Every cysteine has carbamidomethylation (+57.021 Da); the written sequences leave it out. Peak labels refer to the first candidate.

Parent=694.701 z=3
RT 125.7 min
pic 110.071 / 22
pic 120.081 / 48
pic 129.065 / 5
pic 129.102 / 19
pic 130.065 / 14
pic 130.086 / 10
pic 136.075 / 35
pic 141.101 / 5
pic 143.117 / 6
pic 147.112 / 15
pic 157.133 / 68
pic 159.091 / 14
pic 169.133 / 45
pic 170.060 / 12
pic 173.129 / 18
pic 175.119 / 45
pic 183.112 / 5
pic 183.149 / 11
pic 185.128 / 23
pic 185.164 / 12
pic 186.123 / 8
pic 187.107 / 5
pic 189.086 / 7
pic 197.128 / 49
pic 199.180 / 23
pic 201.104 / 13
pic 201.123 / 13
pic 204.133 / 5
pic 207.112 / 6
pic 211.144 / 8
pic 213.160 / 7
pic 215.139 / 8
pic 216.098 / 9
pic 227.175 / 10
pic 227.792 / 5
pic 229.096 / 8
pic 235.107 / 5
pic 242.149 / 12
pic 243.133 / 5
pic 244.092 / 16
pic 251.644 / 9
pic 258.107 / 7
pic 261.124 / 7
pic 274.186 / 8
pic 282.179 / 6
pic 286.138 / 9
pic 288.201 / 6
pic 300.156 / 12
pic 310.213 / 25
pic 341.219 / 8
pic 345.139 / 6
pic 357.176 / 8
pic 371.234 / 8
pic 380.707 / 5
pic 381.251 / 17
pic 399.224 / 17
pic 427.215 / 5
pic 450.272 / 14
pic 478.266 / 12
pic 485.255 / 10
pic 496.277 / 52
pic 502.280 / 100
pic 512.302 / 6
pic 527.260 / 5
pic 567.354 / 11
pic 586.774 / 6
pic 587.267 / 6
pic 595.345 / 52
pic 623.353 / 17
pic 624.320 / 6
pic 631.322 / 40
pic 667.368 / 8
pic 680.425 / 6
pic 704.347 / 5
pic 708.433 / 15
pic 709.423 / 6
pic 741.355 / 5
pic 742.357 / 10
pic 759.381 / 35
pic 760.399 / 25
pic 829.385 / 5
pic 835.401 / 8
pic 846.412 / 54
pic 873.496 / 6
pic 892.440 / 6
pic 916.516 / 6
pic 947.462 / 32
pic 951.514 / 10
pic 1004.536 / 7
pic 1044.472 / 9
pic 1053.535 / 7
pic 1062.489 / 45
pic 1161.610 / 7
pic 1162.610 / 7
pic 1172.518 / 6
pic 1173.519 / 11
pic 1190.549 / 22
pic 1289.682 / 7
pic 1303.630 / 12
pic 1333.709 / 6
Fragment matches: 175.119 (y1 +R) | 274.186 (y2 +V) | 502.280 (y4 +PM) | 251.644 (y4^2) | 631.322 (y5 +E) | 759.381 (y6 +Q) | 846.412 (y7 +S) | 947.462 (y8 +T) | 1062.489 (y9 +D) | 1190.549 (y10 +Q) | 1303.630 (y11 +L) | 185.128 (b2 +AI) | 282.179 (b3 +P) | 381.251 (b4 +V) | 485.255 (y4-17) | 243.133 (y4-17^2) | 742.357 (y6-17) | 829.385 (y7-17) | 1044.472 (y9-18) | 1173.519 (y10-17) | 586.774 (y10-18^2) | 587.267 (y10-17^2) | 892.440 (y16-17^2) | 157.133 (a2) | 286.138 (internal ADV) | 300.156 (internal LAD) | 310.213 (internal IPV) | 341.219 (internal VLQ) | 345.139 (internal QDT) | 357.176 (internal LQD) | 399.224 (internal VLAD) | 496.277 (internal PVLAD) | 595.345 (internal PVLADV)
Rank 1: AIPVLADVLQDTSQEPMVR
Match probability: 0.99
Calculated mass: 2081.0827 Da
Explained intensity: 50%
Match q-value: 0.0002
Precursor neutral mass: 2081.081 Da
Order not fixed by the main ion series: A1-I2, L5-V8, P16-M17

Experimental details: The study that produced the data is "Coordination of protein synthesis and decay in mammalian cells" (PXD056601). Sample source (organism): Mus musculus. The protein sample was treated with trypsin for digestion. Instrument: Orbitrap Exploris 480 (fragmentation by HCD).